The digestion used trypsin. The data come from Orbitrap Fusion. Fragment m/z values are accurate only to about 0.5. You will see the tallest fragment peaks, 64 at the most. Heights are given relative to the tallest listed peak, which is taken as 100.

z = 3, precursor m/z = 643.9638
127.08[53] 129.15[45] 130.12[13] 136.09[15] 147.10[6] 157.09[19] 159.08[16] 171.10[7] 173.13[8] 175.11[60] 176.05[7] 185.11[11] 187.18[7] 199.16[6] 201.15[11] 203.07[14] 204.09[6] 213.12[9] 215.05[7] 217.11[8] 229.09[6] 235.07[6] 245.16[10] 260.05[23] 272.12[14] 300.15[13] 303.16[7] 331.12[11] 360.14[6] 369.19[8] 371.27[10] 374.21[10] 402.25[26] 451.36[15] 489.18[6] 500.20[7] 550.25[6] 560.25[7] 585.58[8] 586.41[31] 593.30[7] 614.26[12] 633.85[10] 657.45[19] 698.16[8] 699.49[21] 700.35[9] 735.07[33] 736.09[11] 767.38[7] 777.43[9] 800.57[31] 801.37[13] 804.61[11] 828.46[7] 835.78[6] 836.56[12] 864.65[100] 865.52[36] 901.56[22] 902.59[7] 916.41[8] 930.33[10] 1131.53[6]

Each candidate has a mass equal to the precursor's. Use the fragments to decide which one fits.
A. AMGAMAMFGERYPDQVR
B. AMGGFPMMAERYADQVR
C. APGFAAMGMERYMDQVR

Best fit: A

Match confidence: confident
Labelled peaks:
* 864.65 = y15++
* 175.11 = y1
* 735.07 = y12++
* 800.57 = y13++
* 402.25 = y3
* 260.05 = b3
* 699.49 = y11++
* 157.09 = y1-H2O
* 136.09 = Imm-Y
* 203.07 = b2
* 614.26 = y5
* 331.12 = b4
* 185.11 = b2-H2O
* 633.85 = y10++
* 930.33 = y16++
* 374.21 = y9+++
* 777.43 = y6
* 916.41 = y7-NH3
* 560.25 = y9++
* 303.16 = a4
* 500.20 = y4-NH3
* 835.78 = y14++